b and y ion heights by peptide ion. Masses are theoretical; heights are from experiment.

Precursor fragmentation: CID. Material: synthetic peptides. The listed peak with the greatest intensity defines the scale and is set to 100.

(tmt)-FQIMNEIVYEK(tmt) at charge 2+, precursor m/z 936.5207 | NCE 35
376.276 50 y1
377.239 38 b1
505.297 100 b2
618.381 55 b3
668.382 93 y3
684.376 2 y9^2+
748.405 3 y10^2+
749.422 41 b4
767.450 63 y4
863.465 41 b5
880.534 64 y5
992.507 81 b6
1009.577 21 y6
1105.591 62 b7
1123.620 46 y7
1204.660 69 b8
1254.660 78 y8
1367.744 58 y9
1495.803 25 y10
1496.766 43 b10

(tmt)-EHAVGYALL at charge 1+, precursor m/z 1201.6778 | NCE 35
359.213 3 b1
496.272 14 b2
567.309 28 b3
666.377 38 b4
723.399 20 b5
843.472 11 y8
886.462 53 b6
957.499 77 b7
1070.583 100 b8

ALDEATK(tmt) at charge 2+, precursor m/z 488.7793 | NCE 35
185.128 8 b2
300.155 15 b3
339.205 4 y4^2+
376.276 68 y1
396.719 17 y5^2+
429.198 25 b4
453.261 11 y6^2+
477.323 100 y2
500.235 28 b5
548.361 40 y3
601.283 40 b6
677.403 13 y4
792.430 20 y5

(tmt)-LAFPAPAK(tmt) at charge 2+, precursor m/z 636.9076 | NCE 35
343.254 19 b1
376.276 8 y1
414.291 41 b2
447.313 1 y2
544.366 38 y3
561.360 78 b3
615.403 7 y4
658.413 2 b4
712.456 100 y5
729.450 14 b5
859.524 26 y6
897.540 4 b7
930.561 21 y7

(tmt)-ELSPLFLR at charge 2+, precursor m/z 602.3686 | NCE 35
175.119 12 y1
288.203 4 y2
359.213 42 b1
435.271 5 y3
472.297 31 b2
548.355 2 y4
559.329 52 b3
645.408 33 y5
656.382 2 b4
732.440 37 y6
769.466 100 b5
845.524 64 y7
916.534 99 b6
1029.618 50 b7